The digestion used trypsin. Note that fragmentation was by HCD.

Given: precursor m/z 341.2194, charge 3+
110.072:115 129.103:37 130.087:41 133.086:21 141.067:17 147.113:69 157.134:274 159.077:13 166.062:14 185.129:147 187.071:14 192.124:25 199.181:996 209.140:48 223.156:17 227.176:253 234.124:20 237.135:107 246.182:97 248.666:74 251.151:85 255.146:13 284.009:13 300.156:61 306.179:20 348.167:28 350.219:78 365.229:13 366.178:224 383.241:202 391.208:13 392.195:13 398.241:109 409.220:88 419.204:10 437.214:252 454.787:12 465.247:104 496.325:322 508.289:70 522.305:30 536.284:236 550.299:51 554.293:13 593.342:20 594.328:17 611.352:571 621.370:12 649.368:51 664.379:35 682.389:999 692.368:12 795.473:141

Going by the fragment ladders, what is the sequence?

Precursor record: m/z 341.2194 | charge 3+ | neutral mass 1020.636 Da.

Start at 19.018 (water plus a proton) and follow the y series from the C-terminus:
y1 147.113: +128.095 = K
y2 246.182: +99.069 = V
y3 383.241: +137.059 = H
y4 496.325: +113.084 = L/I
y5 611.352: +115.027 = D
y6 682.389: +71.037 = A
y7 795.473: +113.084 = L/I
From the last y ion to the intact peptide (MH+): 226.17 = a gap consistent with L/I + L/I

What the steps support is <gap 226.17>LADLHVK; they leave the rest open. Any L could be I.

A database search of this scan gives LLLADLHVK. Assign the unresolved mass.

226.17 = LL (calculated 226.168)
Calculated mass 1020.633 Da; observed 1020.636 Da.

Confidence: almost certain
Ions assigned:
- y6, 682.389
- a2, 199.181
- y5, 611.352
- y4, 496.325
- internal LA-CO, 157.134
- b2, 227.176
- internal ADLH, 437.214
- internal DLH, 366.178
- y3, 383.241
- internal LA, 185.129
- y7, 795.473
- imm(H), 110.072
- y7 2+, 398.241
- internal HV, 237.135
- internal DLHV, 465.247
- y2, 246.182
- internal LH, 251.151
- internal LHV, 350.219
- y4 2+, 248.666
- y1, 147.113
- internal LAD, 300.156
- internal HV-CO, 209.140
- y1-NH3, 130.087
- y1-H2O, 129.103
- y6-H2O, 664.379
- y3 2+, 192.124
- y5-H2O, 593.342
- y5 2+, 306.179
- y5-NH3, 594.328
- internal LH-CO, 223.156
- internal AD, 187.071
- internal AD-CO, 159.077
- y3-H2O, 365.229
- y8 2+, 454.787